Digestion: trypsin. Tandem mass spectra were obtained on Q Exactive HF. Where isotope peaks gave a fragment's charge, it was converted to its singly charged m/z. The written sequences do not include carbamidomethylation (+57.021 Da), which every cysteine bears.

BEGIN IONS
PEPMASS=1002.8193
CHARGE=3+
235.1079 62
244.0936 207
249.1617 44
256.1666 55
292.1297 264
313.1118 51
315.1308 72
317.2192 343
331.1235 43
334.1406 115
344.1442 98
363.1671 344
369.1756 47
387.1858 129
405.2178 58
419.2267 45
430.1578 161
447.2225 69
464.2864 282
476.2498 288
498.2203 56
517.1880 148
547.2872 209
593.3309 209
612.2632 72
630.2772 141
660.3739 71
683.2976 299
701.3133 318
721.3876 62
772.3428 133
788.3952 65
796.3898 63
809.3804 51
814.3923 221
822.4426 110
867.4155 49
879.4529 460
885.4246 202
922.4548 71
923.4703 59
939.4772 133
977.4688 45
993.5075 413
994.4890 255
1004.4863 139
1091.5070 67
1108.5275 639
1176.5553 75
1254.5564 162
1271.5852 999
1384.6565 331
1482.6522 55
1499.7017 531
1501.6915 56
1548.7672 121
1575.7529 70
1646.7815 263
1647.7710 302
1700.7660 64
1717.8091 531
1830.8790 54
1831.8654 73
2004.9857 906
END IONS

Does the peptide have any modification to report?
No modification to report.

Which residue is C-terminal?
K (lysine).

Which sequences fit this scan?
GEQDSIAIAYQIAFDLYDNGTQEFLGK - secure, 99%

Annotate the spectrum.
y3: 317.2192
y4: 464.2864
y5: 593.3309
y6: 721.3876
y7: 822.4426
y8: 879.4529
y9: 993.5075
y10: 1108.5275
y11: 1271.5852
y12: 1384.6565
y13: 1499.7017
y14: 1646.7815
y15: 1717.8091
y16: 1830.8790
b3: 315.1308
b4: 430.1578
b5: 517.1880
b6: 630.2772
b7: 701.3133
b8: 814.3923
b9: 885.4246
b11: 1176.5553
y10-NH3: 1091.5070
y11-NH3: 1254.5564
y13-NH3: 1482.6522
y15-NH3: 1700.7660
b6-H2O: 612.2632
b7-H2O: 683.2976
b8-H2O: 796.3898
b9-H2O: 867.4155
int. AY: 235.1079
int. QD: 244.0936
int. AIA: 256.1666
int. YQ: 292.1297
int. QDS-H2O: 313.1118
int. QDS: 331.1235
int. AFD: 334.1406
int. AYQ: 363.1671
int. DSIA: 387.1858
int. AIAY: 419.2267
int. IAFD: 447.2225
int. IAYQ: 476.2498
y14+i: 1647.7710

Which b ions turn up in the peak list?
b3, b4, b5, b6, b7, b8, b9 and b11.

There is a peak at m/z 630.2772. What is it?
That's b6 at m/z 630.2772, in other words the first 6 residues (GEQDSI), charge 1+.

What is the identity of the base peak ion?
What appears at m/z 1271.5852 is y11, namely the last 11 residues (YDNGTQEFLGK), charge 1+.